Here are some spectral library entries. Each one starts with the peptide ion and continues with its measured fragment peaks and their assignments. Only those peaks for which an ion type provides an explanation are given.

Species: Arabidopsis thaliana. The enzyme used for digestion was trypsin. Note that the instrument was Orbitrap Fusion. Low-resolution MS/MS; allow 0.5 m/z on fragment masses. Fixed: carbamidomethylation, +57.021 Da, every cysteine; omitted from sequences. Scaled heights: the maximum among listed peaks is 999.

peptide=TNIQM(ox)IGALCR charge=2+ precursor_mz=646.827
175.23  429 y1
216.22  999 b2
335.26  201 y2
448.32  173 y3
457.46  169 b4
539.39  286 y9^2+
576.41  679 y5
577.38  212 y5 iso1
637.68  657 p-18^2+
689.48  497 y6
774.55  256 b7
836.47  465 y7
947.51  152 y8-17
964.55  898 y8
965.52  462 y8 iso1
1077.63  186 y9
1078.65  132 y9 iso1
1191.60  39 y10
Assignment confidence: firm, 99%